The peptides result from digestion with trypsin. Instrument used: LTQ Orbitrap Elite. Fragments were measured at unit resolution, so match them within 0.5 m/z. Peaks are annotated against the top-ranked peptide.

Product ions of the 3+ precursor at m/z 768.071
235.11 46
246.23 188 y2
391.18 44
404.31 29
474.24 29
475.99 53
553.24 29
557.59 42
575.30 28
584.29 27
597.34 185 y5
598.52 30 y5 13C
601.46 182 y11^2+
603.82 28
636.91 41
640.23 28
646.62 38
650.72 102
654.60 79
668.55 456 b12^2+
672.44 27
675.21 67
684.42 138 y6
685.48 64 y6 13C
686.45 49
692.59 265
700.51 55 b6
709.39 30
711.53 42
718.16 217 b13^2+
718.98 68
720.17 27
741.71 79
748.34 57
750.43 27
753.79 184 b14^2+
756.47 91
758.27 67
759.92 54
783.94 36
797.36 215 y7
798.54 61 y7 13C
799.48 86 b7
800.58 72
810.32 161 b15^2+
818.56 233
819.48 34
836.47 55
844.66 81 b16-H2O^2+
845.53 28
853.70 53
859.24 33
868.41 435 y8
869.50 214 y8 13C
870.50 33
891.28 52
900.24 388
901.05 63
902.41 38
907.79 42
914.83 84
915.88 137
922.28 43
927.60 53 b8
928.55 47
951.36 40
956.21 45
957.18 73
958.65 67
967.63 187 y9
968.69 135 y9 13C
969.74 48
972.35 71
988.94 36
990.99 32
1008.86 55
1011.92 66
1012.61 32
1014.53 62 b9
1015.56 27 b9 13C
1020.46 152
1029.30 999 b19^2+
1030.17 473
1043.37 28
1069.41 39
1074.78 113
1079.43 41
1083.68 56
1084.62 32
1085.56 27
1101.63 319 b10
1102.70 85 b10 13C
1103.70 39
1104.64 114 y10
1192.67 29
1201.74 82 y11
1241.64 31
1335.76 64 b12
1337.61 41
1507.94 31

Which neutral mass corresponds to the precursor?
2301.191 Da, from (m/z − 1.00728) × 3.

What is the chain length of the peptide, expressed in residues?
Residues: 21.

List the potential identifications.
LDRDSLVQSSPHVALSHVDAR (0.99)

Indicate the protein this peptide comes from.
Prostaglandin F2 receptor negative regulator (A0A8C0SDY0), residues 334 to 354 (other genes whose proteins hold it: 3).

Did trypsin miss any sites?
Yes; the enzyme missed 1, after R3.